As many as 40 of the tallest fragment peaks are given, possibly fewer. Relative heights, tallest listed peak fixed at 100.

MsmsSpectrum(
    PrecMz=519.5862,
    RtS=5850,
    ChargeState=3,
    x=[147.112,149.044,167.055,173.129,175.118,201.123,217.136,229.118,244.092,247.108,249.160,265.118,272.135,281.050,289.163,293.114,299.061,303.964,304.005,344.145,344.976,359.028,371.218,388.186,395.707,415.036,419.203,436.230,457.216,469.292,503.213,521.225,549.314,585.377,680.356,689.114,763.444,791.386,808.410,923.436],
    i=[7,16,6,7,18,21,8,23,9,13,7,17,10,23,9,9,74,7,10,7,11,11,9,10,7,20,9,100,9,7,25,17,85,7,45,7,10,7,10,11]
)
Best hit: EYLDIDQMIFNR, 99%
Formula: C69H105N17O22S
Theoretical neutral mass: 1555.7341 Da
Mass error: +1.7 ppm
Bonds covered: 9 of 11
Measured neutral mass: 1555.737 Da
Fragment matches: 175.118 y1 | 201.123 internal LD-CO | 229.118 internal LD | 244.092 internal DQ | 265.118 a2 | 272.135 y2-NH3 | 289.163 y2 | 293.114 b2 | 344.145 internal DID | 388.186 b3-H2O | 419.203 y3-NH3 | 436.230 y3 | 503.213 b4-H2O | 521.225 b4 | 549.314 y4 | 680.356 y5 | 791.386 y6-NH3 | 808.410 y6 | 923.436 y7

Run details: Organism of origin: Bos taurus. Conditions of this sample: material: testes parenchyma. Protease for the digest: trypsin. MS/MS on Q Exactive, fragmentation by HCD.